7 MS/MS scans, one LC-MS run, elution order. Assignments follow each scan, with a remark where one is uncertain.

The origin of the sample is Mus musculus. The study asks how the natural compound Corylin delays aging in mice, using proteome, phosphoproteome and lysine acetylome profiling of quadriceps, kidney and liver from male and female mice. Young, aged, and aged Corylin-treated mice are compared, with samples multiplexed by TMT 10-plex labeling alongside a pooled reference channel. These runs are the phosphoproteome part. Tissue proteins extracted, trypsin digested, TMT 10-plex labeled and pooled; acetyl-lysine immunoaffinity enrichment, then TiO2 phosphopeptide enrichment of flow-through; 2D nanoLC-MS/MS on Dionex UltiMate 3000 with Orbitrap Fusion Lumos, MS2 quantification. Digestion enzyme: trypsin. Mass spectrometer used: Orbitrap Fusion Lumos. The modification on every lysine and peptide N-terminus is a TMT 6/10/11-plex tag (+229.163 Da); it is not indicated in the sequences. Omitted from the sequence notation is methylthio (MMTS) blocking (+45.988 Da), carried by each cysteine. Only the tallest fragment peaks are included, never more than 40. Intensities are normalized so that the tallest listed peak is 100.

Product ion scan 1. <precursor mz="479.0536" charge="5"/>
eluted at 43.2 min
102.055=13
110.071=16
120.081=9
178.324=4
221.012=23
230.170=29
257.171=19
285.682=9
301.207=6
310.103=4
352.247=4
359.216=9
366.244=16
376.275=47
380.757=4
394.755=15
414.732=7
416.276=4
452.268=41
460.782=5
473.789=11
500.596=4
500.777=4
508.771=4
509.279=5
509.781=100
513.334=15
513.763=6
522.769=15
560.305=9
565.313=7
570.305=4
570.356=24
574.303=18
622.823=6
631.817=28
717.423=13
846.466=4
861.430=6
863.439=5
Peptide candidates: not identified
Observed mass: 2390.232 Da

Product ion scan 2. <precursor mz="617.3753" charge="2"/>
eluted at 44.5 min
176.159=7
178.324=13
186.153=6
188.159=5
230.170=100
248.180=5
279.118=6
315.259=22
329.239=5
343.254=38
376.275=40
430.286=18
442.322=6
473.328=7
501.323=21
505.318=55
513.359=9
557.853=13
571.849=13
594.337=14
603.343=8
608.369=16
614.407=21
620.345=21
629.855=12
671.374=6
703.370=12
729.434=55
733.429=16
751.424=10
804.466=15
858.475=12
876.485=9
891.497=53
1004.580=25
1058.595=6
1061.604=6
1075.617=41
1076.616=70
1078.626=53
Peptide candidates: none found
Observed mass: 1232.736 Da

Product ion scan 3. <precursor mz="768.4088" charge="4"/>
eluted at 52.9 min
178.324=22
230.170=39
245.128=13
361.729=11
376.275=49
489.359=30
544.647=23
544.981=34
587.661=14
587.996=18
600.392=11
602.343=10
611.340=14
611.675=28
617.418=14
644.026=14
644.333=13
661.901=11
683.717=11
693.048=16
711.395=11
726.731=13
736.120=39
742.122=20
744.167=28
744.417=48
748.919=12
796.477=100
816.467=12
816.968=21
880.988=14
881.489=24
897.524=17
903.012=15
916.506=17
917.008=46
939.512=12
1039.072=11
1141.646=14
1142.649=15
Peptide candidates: unknown
Observed mass: 3069.606 Da

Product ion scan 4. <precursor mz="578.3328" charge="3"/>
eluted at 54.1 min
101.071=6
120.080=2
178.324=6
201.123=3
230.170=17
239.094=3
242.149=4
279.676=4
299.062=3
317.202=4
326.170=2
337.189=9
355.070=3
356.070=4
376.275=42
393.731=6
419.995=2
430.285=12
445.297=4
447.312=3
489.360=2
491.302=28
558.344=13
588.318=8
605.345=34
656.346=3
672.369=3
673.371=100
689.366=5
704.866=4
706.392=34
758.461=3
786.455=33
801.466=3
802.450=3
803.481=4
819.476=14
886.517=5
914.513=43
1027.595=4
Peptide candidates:
1. SLDQLQNEISK - moderate
2. SLDLQQNEISK - very weak
Observed mass: 1731.977 Da
Annotated peaks for the leading candidate: 101.071 imm. Q | 201.123 internal IS | 230.170 whole tag | 242.149 internal QL | 317.202 b1 | 376.275 y1 | 430.285 b2 | 445.297 y2-H2O | 656.346 b4-NH3 | 673.371 b4 | 758.461 a5 | 786.455 b5 | 801.466 y5-H2O | 802.450 y5-NH3 | 819.476 y5 | 886.517 a6 | 914.513 b6

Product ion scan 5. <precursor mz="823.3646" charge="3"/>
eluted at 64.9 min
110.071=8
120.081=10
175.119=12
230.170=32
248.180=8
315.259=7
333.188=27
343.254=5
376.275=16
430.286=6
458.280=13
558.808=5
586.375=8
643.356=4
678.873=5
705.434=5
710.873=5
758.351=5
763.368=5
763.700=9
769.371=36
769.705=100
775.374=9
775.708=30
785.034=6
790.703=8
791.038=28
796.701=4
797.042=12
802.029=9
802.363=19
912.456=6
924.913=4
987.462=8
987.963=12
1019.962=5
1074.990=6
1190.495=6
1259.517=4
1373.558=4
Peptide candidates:
1. IDM(+15.99)VHRNS(+79.97)CEGFFLDASR - strong
From protein: FGFR1 oncogene partner 2 homolog (Fgfr1op2, Q9CRA9); Position in protein: 133-150; Observed mass: 2467.072 Da
Annotated peaks: 110.071 imm. H | 120.081 imm. F | 175.119 y1 | 230.170 whole tag | 315.259 a1 | 333.188 y3 | 343.254 b1 | 430.286 a2 | 458.280 b2 | 790.703 precursor-H3PO4+++ | 802.029 precursor-CH4SO+++ | 802.363 precursor-CH4SO+++ 13C | 912.456 y8 | 1190.495 y10 | 1259.517 y11-H3PO4 | 1373.558 y12-H3PO4

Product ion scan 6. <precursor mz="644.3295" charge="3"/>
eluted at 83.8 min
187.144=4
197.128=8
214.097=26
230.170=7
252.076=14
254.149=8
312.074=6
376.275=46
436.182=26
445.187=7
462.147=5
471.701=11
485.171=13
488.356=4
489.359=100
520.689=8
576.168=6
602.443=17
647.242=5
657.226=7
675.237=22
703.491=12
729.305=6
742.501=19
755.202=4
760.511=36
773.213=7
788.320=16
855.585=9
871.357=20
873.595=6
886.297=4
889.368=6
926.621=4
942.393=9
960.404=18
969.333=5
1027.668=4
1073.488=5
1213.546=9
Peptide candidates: no peptide assigned
Observed mass: 1929.967 Da

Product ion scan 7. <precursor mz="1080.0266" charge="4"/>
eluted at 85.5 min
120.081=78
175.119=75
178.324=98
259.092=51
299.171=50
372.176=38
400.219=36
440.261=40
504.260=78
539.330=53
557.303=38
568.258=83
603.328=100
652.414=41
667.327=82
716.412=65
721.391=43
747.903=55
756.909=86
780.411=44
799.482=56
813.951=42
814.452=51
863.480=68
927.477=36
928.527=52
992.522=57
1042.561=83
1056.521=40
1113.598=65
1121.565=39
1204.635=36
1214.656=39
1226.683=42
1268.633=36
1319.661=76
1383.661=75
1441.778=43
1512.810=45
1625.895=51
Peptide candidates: unknown
Observed mass: 4316.077 Da